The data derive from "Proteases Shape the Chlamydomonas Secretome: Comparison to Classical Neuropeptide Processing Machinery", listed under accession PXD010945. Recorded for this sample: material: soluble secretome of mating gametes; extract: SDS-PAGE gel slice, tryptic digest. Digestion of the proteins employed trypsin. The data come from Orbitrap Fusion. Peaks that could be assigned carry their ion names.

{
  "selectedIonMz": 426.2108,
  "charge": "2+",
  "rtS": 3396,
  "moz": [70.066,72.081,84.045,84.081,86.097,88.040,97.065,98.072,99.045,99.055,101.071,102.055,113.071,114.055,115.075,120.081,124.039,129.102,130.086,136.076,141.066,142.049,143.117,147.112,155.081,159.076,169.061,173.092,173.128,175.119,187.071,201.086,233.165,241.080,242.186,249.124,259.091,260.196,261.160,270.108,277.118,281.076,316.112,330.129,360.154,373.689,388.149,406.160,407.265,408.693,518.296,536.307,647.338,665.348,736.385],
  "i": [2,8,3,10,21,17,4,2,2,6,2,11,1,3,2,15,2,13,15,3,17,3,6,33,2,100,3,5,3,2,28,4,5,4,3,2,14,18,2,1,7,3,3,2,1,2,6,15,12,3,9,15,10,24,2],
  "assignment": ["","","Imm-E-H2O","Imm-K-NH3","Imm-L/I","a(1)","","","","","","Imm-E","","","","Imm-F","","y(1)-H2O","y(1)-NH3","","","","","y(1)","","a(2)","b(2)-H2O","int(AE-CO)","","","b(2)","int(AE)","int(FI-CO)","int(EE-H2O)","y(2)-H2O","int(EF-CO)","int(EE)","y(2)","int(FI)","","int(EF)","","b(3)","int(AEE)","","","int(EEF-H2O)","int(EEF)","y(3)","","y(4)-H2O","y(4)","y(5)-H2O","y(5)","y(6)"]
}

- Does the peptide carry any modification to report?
  No.

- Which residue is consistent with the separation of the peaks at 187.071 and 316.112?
  The spacing of 129.041 matches glutamate (E), whose residue mass is 129.043.

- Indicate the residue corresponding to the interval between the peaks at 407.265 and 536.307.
  The separation is 129.042, consistent with glutamate (E) at residue mass 129.043.

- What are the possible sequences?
  DAEEFIK, probability 0.99

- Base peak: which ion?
  At m/z 159.076: a(2), corresponding to the first 2 residues (DA), charge 1+, minus CO.